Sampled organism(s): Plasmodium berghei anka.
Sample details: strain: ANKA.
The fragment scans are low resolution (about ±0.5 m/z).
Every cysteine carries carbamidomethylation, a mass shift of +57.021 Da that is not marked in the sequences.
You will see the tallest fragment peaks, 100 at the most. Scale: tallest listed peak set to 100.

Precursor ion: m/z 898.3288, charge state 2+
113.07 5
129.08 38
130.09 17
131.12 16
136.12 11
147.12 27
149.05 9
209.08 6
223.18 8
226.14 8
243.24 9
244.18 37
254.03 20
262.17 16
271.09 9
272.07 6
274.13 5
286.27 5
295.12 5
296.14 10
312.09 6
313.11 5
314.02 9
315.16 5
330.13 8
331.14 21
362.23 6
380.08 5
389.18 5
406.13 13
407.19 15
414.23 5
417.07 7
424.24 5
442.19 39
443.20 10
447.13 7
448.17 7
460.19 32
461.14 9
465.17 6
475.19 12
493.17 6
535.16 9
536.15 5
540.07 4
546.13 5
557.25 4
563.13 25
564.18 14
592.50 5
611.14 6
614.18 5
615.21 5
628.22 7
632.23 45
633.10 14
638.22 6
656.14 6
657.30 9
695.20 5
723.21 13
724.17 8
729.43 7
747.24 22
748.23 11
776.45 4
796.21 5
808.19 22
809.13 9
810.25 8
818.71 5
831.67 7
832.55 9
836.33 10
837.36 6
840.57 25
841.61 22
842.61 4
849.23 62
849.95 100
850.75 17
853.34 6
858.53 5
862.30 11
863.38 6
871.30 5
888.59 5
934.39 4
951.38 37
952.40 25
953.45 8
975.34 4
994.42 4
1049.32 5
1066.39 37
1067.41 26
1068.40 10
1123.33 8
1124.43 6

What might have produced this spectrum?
{"NRYECLDDGDES(ph)DK": 0.99}

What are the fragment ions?
129.08 (y1-H2O), 136.12 (Imm-Y), 147.12 (y1), 243.24 (a2), 254.03 (b2-NH3), 262.17 (y2), 271.09 (b2), 331.14 (y3-H3PO4), 406.13 (a3), 460.19 (y4-H3PO4), 461.14 (y4-H3PO4 13C), 535.16 (a4), 540.07 (y4-H2O), 546.13 (b4-NH3), 563.13 (b4), 632.23 (y6-H3PO4), 633.10 (y6-H3PO4 13C), 656.14 (y5-NH3), 695.20 (a5), 723.21 (b5), 724.17 (b5 13C), 747.24 (y7-H3PO4), 748.23 (y7-H3PO4 13C), 836.33 (b6), 837.36 (b6 13C), 849.23 (p-H3PO4++), 862.30 (y8-H3PO4), 863.38 (y8-H3PO4 13C), 934.39 (b7-NH3), 951.38 (b7), 952.40 (b7 13C), 975.34 (y9-H3PO4), 1049.32 (b8-NH3), 1066.39 (b8), 1067.41 (b8 13C)

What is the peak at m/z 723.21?
The signal at m/z 723.21 corresponds to b5, namely the first 5 residues (NRYEC), charge 1+.